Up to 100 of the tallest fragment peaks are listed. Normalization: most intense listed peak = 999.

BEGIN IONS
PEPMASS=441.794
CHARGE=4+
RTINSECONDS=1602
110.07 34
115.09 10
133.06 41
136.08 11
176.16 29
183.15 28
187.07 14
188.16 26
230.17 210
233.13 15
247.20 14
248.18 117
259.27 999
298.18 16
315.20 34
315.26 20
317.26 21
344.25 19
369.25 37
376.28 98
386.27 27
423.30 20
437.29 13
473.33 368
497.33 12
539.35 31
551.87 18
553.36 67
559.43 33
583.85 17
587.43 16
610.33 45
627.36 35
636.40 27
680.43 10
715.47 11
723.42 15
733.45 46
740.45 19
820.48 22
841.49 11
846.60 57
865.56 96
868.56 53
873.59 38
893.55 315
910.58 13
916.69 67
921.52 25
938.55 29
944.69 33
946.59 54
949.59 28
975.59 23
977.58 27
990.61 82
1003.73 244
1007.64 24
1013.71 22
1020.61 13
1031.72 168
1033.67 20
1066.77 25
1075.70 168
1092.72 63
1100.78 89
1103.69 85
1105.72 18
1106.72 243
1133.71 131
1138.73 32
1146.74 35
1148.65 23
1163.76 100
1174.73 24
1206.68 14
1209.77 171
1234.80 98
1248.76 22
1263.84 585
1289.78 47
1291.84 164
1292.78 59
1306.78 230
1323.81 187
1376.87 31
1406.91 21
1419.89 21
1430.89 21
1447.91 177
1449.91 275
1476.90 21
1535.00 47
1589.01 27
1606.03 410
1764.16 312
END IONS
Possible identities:
- (tmt)-K(tmt)K(tmt)SPYPK(tmt) (prob. 0.99)
Modified residues: a TMT 6/10/11-plex tag on the N-terminus, a TMT 6/10/11-plex tag on K1, a TMT 6/10/11-plex tag on K2 and a TMT 6/10/11-plex tag on K7; Monoisotopic mass: 1763.1481 Da; Explained intensity: 30%; Cleavages seen: 6 of 6; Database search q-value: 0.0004; Source protein: Asparagine synthetase [glutamine-hydrolyzing] 3 (asnO, O05272); Location: 528-534; Measured neutral mass: 1763.147 Da
Peak annotations: imm. Y = 136.08 | cleaved tag = 230.17 | y1 = 376.28 | y2 = 473.33 | a1 = 559.43 | b1 = 587.43 | y3 = 636.40 | y4 = 733.45 | y5 = 820.48 | a2 = 916.69 | b2 = 944.69 | a3 = 1003.73 | b3-18 = 1013.71 | b3 = 1031.72 | a5 = 1263.84 | b5 = 1291.84 | precursor = 1764.16

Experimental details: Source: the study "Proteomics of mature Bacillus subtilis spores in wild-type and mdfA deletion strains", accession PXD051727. The sample is from Bacillus subtilis PY79. Conditions of this sample: strain: PY79; material: mature spores; extract: high pH reversed-phase peptide fraction; fraction: 8. Proteins were cut into peptides with trypsin. For these measurements the instrument was Orbitrap Fusion.